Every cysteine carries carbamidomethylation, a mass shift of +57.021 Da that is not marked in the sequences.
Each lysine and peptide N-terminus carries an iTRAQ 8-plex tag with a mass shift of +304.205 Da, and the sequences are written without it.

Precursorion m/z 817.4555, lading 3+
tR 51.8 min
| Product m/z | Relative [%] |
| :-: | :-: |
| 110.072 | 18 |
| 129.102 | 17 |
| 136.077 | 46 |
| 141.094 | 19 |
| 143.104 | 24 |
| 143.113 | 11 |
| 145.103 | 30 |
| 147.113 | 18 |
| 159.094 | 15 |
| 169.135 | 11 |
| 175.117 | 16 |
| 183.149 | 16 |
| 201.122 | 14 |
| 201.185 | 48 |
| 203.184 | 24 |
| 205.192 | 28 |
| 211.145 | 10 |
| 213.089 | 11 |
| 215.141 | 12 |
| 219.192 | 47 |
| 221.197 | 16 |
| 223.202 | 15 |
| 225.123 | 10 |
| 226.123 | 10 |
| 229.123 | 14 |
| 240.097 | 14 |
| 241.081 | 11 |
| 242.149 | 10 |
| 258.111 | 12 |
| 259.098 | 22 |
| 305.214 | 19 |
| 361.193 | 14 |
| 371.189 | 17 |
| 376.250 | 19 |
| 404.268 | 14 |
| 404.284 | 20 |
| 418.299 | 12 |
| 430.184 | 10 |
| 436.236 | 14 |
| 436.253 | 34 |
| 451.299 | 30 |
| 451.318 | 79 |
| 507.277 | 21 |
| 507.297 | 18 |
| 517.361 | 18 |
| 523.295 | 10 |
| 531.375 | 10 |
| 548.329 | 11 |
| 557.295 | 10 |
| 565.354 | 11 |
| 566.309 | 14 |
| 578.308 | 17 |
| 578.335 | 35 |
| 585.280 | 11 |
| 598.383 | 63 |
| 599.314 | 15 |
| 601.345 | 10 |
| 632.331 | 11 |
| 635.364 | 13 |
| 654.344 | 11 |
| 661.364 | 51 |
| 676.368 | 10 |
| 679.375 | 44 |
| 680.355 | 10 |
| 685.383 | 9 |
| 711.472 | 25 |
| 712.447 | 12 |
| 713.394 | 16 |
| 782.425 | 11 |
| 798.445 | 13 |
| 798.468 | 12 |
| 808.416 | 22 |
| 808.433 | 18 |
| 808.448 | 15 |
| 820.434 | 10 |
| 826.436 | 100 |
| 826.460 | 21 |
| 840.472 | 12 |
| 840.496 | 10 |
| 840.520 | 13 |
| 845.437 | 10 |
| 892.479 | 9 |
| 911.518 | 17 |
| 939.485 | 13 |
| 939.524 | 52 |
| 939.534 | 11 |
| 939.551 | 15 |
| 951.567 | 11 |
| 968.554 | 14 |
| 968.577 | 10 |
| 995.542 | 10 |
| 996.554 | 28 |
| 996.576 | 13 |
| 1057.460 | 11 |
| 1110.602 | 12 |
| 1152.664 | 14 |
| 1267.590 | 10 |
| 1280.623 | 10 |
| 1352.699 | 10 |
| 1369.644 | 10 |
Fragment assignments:
b5+ 826.44
y1+ 451.32
y2+ 598.38
b6+ 939.52
b4-H2O+ 661.36
b4+ 679.38
b3+ 578.34
b1+ 436.25
b7+ 996.55
y3+ 711.47
intact tag 305.21
b2+ 507.30
b5-H2O+ 808.43
a7+ 968.55
y4+ 840.52
a5+ 798.45
b8+ 1110.60
b11-NH3+ 1352.70
y5+ 968.58
Putative IDs: {"MAATFIGNSTAIQELFK": "firm"}
Formula: C97[13C]14H180N26[15N]2O31S
Calculated mass: 2449.3500 Da
Explained intensity: 34%
Cleavages seen: 13 of 16
Precursor neutral mass: 2449.345 Da
Order not fixed by the main ion series: S9-I12

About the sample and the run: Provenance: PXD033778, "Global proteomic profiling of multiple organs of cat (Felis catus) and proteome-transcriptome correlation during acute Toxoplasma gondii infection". Derived from Felis catus. The peptides come from proteins digested with trypsin. What were the spectra measured on? TripleTOF 5600.